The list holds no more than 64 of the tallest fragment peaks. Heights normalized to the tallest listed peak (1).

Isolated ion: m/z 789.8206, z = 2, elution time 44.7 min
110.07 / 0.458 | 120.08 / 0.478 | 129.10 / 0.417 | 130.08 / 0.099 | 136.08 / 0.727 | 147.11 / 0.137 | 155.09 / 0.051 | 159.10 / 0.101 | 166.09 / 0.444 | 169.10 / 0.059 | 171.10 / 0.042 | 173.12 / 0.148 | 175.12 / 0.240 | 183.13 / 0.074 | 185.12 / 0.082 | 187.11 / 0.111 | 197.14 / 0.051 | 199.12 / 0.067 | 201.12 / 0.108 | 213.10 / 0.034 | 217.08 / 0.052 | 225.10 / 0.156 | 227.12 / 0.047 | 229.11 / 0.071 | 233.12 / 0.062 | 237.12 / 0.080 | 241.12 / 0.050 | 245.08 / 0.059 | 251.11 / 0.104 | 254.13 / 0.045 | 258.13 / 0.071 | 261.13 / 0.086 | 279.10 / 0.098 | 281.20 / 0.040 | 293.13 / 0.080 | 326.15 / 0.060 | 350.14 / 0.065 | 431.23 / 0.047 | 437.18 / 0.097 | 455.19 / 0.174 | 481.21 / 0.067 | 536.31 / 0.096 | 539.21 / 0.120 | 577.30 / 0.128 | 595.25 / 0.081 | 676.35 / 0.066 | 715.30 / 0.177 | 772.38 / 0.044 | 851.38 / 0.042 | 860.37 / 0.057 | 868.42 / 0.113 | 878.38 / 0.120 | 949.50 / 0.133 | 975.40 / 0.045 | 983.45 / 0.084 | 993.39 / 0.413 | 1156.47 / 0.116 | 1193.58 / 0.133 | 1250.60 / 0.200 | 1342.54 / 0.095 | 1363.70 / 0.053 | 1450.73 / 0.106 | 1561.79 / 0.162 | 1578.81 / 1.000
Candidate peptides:
#1 SHTEPYYDYEGAF 0.99
Modified residues: none | Chemical formula: C73H91N15O25 | Mass error: -2.8 ppm | Neutral mass: 1577.627 Da | Termini: one end was not made by the enzyme
Peaks accounted for:
110.07: H immonium
120.08: F immonium
136.08: Y immonium
166.09: y1
225.10: b2
237.12: y2
279.10: YD internal
326.15: b3
437.18: b4-H2O
455.19: b4
539.21: PYYD internal
715.30: b6
860.37: b7-H2O
878.38: b7
993.39: b8
1156.47: b9
1342.54: b11

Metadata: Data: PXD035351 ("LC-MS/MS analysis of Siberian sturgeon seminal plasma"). Sample source (organism): Acipenser baerii. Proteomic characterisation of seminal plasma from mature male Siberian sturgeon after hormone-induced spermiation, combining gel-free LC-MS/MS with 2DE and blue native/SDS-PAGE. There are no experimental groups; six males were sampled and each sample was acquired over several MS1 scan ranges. Sample details: material: seminal plasma; treatment: LH-RH injection. Proteolytic enzyme: trypsin. The instrument used was Orbitrap Exploris 480.